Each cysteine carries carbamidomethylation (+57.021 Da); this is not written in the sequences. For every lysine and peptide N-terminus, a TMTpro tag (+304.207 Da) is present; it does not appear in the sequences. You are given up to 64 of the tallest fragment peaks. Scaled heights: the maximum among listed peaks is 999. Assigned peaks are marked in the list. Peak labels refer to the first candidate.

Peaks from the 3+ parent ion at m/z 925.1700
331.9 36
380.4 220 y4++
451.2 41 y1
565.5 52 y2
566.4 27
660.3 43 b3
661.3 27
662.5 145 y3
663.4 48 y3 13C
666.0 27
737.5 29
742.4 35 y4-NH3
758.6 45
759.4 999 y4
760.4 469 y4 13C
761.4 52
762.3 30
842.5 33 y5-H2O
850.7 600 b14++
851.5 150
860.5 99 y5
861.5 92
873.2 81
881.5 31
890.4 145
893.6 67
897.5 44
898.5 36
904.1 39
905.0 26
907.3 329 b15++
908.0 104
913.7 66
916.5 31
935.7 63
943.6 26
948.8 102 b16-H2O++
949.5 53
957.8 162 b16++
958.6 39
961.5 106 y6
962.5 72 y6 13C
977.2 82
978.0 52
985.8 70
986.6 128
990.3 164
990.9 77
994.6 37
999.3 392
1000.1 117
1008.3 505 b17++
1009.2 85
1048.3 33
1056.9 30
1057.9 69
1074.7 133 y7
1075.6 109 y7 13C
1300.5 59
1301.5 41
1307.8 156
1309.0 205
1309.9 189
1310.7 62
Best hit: PEEGRPVVSGTGNDITTPPNK - highly likely, 90%
Mods: only the fixed ones
Formula: C107[13C]14H199N29[15N]4O40
Mass error: -0.8 ppm
Backbone bonds with an ion: 8 of 20
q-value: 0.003
Protein match: Microtubule-associated protein 4 (MAP4, P27816)
Protein positions: 671-691
Protein's organism: Homo sapiens

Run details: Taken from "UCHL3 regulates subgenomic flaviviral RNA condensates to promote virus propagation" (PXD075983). Species sampled: Homo sapiens. Experimental condition: strain: HEK293; material: streptavidin pulldown of cell lysate; extract: biotinylated proteins (BASU proximity labelling, streptavidin enrichment); mixed conditions: ZIKV sfRNA-BoxB or control RNA motif, Zika virus or mock infection. The protein sample was treated with trypsin for digestion. For these measurements the instrument was Q Exactive HF and fragmentation was done by CID. Fragment masses are of low resolution, good to about 0.5 m/z.